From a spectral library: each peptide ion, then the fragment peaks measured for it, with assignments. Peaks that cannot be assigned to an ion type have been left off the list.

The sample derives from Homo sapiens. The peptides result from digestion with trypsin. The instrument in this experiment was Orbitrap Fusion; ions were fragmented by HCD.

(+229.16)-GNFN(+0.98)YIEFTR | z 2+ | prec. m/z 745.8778
120.080 <26> = imm F / 136.075 <15> = imm Y / 158.092 <13> = y1-17 / 175.118 <44> = y1 / 230.170 <40> = intact tag / 243.133 <5> = int(IE) / 249.123 <9> = int(FT) / 249.160 <7> = int(YI-28) / 259.139 <17> = y2-17 / 259.196 <6> = a1 /
276.167 <7> = y2 / 277.155 <6> = int(YI) / 287.192 <12> = b1 / 373.239 <6> = a2 / 401.232 <18> = b2 / 406.204 <16> = y3-17 / 423.234 <18> = y3 / 520.307 <18> = a3 / 548.302 <15> = b3 / 552.278 <7> = y4 /
663.328 <77> = b4 / 665.358 <7> = y5 / 826.391 <40> = b5 / 828.423 <100> = y6 / 939.478 <12> = b6 / 943.455 <15> = y7 / 1068.513 <17> = b7 / 1090.515 <6> = y8
ID confidence: 99%

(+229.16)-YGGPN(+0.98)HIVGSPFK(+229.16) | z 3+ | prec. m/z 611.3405
120.080 <4> = imm F / 230.169 <26> = intact tag / 310.702 <4> = y3(2+) / 376.275 <24> = y1 / 393.231 <3> = b1 / 419.705 <3> = b6-18(2+) / 428.709 <60> = b6(2+) / 450.251 <3> = b2 / 485.253 <4> = b7(2+) / 507.272 <12> = b3 /
523.341 <8> = y2 / 620.394 <32> = y3 / 707.423 <8> = y4 / 719.353 <100> = b5 / 746.434 <2> = y5-18 / 764.447 <28> = y5 / 828.420 <5> = a6 / 856.411 <16> = b6 / 863.515 <22> = y6
ID confidence: 98%